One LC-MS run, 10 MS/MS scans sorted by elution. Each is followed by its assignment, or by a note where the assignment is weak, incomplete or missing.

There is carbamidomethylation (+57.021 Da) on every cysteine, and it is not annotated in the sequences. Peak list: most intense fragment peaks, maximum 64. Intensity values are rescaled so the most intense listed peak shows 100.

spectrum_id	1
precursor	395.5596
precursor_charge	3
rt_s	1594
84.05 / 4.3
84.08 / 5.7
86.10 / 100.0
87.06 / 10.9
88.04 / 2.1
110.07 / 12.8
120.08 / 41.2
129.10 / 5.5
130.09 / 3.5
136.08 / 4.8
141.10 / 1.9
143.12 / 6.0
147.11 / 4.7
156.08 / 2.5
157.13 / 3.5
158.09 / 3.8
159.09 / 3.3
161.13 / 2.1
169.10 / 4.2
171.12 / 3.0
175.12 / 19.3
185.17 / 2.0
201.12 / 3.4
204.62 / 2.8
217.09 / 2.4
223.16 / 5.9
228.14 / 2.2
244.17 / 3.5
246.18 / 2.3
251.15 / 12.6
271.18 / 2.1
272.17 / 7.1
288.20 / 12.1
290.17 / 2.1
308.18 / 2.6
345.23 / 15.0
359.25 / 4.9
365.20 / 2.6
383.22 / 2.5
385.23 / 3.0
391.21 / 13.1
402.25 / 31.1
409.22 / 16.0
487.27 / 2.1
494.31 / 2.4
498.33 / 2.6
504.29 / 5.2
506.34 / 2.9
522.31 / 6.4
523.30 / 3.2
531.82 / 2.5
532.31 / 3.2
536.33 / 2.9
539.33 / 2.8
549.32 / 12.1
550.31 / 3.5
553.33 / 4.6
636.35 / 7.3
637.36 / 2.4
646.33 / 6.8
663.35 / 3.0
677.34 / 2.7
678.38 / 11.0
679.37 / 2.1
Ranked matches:
1) HLGTLNFGGIR (0.99)
Modifications: none; Organism: Homo sapiens
Assignments: 175.12 (y1), 288.20 (y2), 345.23 (y3), 402.25 (y4), 549.32 (y5), 251.15 (b2), 308.18 (b3), 409.22 (b4), 522.31 (b5), 636.35 (b6), 158.09 (y1-NH3), 271.18 (y2-NH3), 646.33 (y6-NH3), 391.21 (b4-H2O), 223.16 (a2), 494.31 (a5), 143.12 (int. LG-CO), 171.12 (int. LG), 228.14 (int. LN), 86.10 (immonium L/I), 87.06 (immonium N), 110.07 (immonium H), 120.08 (immonium F)

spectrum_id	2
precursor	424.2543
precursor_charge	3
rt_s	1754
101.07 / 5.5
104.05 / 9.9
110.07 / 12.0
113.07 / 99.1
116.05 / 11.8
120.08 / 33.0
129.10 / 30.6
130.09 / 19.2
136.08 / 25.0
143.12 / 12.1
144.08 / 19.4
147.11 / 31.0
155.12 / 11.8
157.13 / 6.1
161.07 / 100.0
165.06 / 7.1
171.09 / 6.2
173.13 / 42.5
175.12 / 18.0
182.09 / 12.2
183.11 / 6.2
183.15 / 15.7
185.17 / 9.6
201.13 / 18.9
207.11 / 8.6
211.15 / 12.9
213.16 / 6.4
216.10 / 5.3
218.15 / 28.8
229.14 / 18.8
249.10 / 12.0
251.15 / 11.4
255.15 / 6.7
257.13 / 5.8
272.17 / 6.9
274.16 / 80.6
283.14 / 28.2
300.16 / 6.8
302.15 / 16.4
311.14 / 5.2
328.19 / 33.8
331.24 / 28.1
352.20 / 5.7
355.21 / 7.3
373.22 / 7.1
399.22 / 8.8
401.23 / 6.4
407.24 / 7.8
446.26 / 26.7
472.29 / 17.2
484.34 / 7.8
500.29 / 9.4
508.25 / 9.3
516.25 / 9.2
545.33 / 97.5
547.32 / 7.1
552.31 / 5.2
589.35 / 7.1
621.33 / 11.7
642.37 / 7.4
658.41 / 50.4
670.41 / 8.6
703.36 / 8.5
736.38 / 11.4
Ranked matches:
1) TVLVSEGIVTPR (0.90)
Modifications: none; Organism: Homo sapiens
Assignments: 175.12 (y1), 272.17 (y2), 373.22 (y3), 472.29 (y4), 201.13 (b2), 255.15 (y2-NH3), 355.21 (y3-H2O), 183.11 (b2-H2O), 173.13 (a2)

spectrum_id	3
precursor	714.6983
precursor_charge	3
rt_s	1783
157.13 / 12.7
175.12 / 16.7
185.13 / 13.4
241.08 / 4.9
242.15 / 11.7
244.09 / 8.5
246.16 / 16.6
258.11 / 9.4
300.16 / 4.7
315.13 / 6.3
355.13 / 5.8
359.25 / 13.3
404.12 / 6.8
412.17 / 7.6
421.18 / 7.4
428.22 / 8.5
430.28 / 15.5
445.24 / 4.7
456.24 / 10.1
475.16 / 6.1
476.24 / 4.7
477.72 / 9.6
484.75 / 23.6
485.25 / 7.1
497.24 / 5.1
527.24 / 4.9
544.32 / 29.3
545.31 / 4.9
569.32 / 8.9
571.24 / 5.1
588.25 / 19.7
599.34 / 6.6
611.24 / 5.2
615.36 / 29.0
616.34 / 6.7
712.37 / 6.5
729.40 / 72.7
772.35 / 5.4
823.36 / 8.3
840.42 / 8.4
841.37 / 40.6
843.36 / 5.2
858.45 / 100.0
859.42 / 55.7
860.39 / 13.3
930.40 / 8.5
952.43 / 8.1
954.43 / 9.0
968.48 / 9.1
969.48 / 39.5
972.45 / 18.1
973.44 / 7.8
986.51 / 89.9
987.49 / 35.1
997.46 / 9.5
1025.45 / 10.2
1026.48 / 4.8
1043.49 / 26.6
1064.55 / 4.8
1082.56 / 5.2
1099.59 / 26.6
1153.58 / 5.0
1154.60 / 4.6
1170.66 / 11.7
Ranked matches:
1) IADQCPSSLAIQENANALAR (0.99)
Modifications: only the fixed ones; Organism: Homo sapiens
Assignments: 175.12 (y1), 246.16 (y2), 359.25 (y3), 430.28 (y4), 544.32 (y5), 615.36 (y6), 729.40 (y7), 858.45 (y8), 986.51 (y9), 1099.59 (y10), 185.13 (b2), 300.16 (b3), 428.22 (b4), 588.25 (b5), 772.35 (b7), 972.45 (b9), 1043.49 (b10), 712.37 (y7-NH3), 840.42 (y8-H2O), 969.48 (y9-NH3), 484.75 (y9-H2O++), 485.25 (y9-NH3++), 1082.56 (y10-NH3), 1153.58 (y11-NH3), 841.37 (b8-H2O), 954.43 (b9-H2O), 1026.48 (b10-NH3), 157.13 (a2), 242.15 (int. IQ), 244.09 (int. DQ), 258.11 (int. QE), 315.13 (int. ADQ), 404.12 (int. DQC)

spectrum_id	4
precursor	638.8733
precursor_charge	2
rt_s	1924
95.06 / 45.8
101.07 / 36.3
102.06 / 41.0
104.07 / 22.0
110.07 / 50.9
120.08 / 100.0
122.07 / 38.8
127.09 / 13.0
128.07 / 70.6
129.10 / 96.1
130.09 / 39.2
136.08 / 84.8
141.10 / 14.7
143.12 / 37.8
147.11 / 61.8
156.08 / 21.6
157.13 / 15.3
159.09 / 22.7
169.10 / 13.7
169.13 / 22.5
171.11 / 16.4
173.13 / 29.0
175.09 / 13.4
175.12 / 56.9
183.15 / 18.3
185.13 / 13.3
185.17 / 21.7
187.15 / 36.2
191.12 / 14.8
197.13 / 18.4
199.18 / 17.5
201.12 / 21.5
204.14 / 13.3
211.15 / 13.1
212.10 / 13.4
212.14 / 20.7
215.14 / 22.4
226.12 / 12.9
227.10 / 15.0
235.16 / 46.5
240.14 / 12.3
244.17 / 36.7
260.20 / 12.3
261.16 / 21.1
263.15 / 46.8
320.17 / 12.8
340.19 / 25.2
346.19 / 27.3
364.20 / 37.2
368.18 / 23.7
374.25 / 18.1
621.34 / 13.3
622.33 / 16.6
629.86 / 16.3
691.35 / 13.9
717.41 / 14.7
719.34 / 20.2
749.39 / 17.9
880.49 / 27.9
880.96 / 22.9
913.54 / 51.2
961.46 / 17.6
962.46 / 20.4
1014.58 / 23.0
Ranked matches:
1) IIFEGTLLSQR (0.45)
Assignments: 175.12 (y1), 374.25 (b3), 199.18 (a2), 629.86 (prec-H2O++), 101.07 (immonium Q), 102.06 (immonium E), 120.08 (immonium F)

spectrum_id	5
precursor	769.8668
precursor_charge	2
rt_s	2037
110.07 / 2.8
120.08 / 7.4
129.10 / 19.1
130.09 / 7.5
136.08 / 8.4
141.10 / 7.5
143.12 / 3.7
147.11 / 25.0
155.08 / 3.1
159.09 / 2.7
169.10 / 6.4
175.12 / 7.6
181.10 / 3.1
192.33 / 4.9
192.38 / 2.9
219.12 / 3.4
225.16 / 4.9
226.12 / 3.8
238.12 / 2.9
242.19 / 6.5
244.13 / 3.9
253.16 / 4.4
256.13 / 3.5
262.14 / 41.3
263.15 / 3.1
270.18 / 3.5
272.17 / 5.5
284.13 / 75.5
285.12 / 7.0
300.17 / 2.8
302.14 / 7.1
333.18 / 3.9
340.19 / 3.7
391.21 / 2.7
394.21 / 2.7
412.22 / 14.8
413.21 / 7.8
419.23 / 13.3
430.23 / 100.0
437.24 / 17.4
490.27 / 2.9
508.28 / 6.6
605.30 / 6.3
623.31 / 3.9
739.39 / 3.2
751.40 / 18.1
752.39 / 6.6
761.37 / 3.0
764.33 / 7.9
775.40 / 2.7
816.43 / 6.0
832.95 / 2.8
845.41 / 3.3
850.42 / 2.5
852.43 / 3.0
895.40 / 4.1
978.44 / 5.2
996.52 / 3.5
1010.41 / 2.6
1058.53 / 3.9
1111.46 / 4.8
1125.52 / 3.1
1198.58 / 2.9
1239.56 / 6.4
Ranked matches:
1) LWNFTEEEVSER (0.90)
Modifications: none; Organism: Homo sapiens
Assignments: 175.12 (y1), 490.27 (y4), 978.44 (y8), 1125.52 (y9), 1239.56 (y10), 300.17 (b2), 272.17 (a2), 120.08 (immonium F), 159.09 (immonium W)

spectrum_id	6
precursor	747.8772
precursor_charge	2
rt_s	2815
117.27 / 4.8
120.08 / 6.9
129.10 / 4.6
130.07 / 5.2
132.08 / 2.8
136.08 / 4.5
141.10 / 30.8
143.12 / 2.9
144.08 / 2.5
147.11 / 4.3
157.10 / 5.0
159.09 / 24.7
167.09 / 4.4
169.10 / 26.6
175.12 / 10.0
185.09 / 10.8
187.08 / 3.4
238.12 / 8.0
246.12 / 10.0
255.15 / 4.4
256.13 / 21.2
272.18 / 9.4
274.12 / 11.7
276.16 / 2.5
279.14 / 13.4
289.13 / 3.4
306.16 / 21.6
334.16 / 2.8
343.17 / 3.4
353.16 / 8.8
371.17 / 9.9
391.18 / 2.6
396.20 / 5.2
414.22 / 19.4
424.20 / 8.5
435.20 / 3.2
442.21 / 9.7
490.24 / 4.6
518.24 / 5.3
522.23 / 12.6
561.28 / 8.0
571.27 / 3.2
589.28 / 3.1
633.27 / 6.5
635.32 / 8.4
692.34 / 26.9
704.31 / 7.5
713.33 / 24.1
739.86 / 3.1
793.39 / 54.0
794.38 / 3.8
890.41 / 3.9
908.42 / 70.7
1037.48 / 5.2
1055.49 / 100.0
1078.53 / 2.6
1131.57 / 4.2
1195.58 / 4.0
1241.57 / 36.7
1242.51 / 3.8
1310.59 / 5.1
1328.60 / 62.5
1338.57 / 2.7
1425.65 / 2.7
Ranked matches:
1) WLSM(ox)NVLMLDEK (0.85)
Modifications: oxidation on M4; Organism: Homo sapiens
Assignments: 147.11 (y1), 276.16 (y2), 391.18 (y3), 635.32 (y5), 1195.58 (y10), 129.10 (y1-H2O), 1131.57 (y10-CH4SO), 589.28 (y10-H2O++), 272.18 (a2), 159.09 (immonium W)
Another precursor seems to contribute: APSWFDTGLSEMR (2+), giving 169.10 (b2), 175.12 (y1), 256.13 (b3), 306.16 (y2), 435.20 (y3), 442.21 (b4), 522.23 (y4), 692.34 (y6), 793.39 (y7), 908.42 (y8), 1055.49 (y9), 1241.57 (y10), 1328.60 (y11)

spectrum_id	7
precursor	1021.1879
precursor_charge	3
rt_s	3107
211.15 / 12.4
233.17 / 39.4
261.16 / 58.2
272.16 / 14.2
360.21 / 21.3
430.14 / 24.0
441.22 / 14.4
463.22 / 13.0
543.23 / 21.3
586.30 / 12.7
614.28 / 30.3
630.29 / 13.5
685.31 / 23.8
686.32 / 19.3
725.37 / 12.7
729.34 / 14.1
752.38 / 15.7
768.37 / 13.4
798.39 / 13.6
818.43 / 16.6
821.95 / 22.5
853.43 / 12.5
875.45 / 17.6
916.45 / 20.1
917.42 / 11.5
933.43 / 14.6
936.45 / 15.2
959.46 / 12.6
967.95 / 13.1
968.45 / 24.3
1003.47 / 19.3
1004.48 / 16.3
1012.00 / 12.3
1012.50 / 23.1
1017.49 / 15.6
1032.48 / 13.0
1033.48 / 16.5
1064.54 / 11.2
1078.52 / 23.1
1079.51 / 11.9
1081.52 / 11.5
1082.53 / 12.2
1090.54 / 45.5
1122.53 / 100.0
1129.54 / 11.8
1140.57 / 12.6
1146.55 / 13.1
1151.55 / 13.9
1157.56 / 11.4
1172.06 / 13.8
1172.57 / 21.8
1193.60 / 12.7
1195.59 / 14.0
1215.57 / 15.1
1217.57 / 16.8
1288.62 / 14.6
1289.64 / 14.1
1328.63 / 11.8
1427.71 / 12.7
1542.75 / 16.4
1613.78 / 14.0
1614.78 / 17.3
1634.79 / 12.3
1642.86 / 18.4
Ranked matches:
1) IFVGSSQVPIVFENTDLHSYVVM(ox)NHGR (0.90)
Modifications: oxidation on M23; Organism: Homo sapiens
Assignments: 630.29 (y5), 729.34 (y6), 1078.52 (y9), 1215.57 (y10), 1328.63 (y11), 967.95 (y16++), 1017.49 (y17++), 1122.53 (y19++), 1172.06 (y20++), 261.16 (b2), 818.43 (b8), 233.17 (a2), 968.45 (y16++ 13C)

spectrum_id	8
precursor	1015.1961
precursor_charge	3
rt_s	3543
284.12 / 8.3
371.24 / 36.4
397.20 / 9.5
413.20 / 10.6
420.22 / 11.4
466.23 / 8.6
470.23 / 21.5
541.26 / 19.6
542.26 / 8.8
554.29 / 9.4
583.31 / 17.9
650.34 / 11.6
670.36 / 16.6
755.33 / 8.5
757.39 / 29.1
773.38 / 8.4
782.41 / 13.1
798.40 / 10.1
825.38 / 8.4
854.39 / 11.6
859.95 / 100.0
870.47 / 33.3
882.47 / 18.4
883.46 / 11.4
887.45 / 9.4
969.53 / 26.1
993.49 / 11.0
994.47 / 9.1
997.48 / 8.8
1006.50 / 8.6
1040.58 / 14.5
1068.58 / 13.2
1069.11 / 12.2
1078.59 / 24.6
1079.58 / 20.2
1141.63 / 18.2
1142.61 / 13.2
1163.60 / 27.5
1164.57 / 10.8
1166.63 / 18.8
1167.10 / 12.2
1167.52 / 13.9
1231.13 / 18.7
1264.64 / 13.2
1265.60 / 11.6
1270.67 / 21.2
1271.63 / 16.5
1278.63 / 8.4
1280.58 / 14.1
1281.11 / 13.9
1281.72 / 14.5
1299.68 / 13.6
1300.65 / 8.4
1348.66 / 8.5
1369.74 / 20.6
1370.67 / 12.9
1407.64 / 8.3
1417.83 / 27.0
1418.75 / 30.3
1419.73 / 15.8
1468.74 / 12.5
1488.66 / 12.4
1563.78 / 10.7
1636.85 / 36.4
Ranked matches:
1) IGPSEVENALMEHPAVVETAVISSPDPVR (0.90)
Modifications: none; Organism: Homo sapiens
Assignments: 371.24 (y3), 670.36 (y6), 757.39 (y7), 870.47 (y8), 969.53 (y9), 1040.58 (y10), 1141.63 (y11), 1270.67 (y12), 1369.74 (y13), 583.31 (b6), 887.45 (b17++), 1231.13 (b24++), 466.23 (b5-H2O), 993.49 (b10-NH3)

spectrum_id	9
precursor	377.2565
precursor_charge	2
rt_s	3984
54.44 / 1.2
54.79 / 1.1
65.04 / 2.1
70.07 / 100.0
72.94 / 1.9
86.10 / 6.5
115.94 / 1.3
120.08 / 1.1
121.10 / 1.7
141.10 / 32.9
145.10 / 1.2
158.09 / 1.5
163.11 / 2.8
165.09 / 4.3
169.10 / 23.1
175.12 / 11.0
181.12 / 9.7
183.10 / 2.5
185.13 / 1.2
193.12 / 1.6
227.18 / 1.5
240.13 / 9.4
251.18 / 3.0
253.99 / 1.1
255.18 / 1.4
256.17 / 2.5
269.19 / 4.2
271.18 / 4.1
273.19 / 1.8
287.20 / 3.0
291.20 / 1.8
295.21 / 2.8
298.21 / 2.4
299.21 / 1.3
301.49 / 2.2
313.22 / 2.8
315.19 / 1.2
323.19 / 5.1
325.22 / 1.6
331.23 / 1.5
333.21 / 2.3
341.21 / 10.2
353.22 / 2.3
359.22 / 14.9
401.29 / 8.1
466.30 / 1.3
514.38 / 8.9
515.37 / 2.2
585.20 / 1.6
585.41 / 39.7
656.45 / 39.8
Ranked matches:
1) ALAPLLR (0.85)
Modifications: none
Assignments: 175.12 (y1), 401.29 (y3), 185.13 (b2), 256.17 (b3), 353.22 (b4), 466.30 (b5), 158.09 (y1-NH3), 271.18 (y2-NH3), 70.07 (immonium P), 86.10 (immonium L/I)

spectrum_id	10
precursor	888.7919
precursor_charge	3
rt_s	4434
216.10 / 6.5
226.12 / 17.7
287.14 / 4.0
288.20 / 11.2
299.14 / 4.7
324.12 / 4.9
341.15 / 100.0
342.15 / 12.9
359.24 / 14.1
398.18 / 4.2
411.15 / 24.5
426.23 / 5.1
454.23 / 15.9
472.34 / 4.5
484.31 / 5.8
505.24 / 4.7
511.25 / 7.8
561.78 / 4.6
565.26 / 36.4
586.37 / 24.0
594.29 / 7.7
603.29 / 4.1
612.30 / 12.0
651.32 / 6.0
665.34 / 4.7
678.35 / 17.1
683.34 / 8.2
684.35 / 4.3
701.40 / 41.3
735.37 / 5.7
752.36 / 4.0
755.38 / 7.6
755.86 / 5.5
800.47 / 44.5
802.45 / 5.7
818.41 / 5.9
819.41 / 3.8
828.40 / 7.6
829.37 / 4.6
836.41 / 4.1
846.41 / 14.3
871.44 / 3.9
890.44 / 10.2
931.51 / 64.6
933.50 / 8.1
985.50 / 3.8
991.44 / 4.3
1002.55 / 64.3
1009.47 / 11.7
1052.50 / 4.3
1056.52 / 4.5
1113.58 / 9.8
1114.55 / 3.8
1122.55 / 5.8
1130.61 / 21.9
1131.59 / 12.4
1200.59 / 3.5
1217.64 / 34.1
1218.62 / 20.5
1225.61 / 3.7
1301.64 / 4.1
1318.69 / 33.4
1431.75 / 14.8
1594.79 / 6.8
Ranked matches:
1) (pyro)-QLPQDLGTAYYLTSQAMVDNLALR (0.99)
Modifications: cyclisation to pyroglutamate on the N-terminus; Organism: Homo sapiens
Assignments: 288.20 (y2), 359.24 (y3), 586.37 (y5), 701.40 (y6), 800.47 (y7), 931.51 (y8), 1002.55 (y9), 1130.61 (y10), 1217.64 (y11), 1318.69 (y12), 565.26 (b5), 678.35 (b6), 735.37 (b7), 836.41 (b8), 1113.58 (y10-NH3), 985.50 (y18-NH3++), 818.41 (b8-H2O), 1052.50 (b10-H2O), 216.10 (int. SQ), 226.12 (int. PQ), 287.14 (int. SQA), 341.15 (int. PQD), 398.18 (int. AYY), 454.23 (int. LPQD), 511.25 (int. PQDLG), 612.30 (int. PQDLGT)

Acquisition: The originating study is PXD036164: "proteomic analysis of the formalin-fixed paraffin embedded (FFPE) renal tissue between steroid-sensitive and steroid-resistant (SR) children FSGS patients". Sample species: Homo sapiens. Digested with trypsin. The instrument in this experiment was Q Exactive HF; ions were fragmented by HCD.